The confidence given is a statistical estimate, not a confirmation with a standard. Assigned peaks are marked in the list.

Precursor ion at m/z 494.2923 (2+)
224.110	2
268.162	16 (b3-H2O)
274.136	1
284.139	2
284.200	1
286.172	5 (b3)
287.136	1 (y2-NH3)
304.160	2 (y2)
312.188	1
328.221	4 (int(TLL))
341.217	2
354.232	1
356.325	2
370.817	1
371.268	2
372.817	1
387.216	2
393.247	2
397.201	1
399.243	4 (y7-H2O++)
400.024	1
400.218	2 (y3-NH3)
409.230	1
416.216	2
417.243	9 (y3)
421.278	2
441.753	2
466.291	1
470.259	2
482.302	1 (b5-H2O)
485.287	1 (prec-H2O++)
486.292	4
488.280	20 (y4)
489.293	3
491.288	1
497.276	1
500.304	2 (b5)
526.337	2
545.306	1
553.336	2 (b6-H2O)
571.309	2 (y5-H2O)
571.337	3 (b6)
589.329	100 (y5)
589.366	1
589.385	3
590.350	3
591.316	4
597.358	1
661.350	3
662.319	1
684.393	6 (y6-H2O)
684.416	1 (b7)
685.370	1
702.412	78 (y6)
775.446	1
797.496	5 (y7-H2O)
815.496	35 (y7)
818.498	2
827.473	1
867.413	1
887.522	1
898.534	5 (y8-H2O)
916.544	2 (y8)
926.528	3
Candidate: ATLLTALER [high, 99%]
PTMs: none
Monoisotopic mass: 986.5760 Da
Precursor error: -6.1 ppm
Intensity explained: 81%
Bond coverage: 7 of 8
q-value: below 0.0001
Protein match: Lysine--tRNA ligase (lysS, B8GXH3)
Organism: Caulobacter vibrioides
Precursor neutral mass: 986.570 Da
Specificity: one end was not made by the enzyme
Stretches of unproven order: E8-R9

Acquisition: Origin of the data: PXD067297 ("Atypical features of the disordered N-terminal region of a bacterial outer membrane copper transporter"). Source species: Caulobacter vibrioides NA1000. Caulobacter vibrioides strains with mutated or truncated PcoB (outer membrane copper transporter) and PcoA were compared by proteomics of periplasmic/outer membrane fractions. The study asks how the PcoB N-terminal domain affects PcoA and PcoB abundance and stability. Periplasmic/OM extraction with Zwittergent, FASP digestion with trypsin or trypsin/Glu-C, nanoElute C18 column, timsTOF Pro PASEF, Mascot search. The sample: strain: NA1000; medium: PYE. The protease used was trypsin. Spectra were acquired on timsTOF Pro.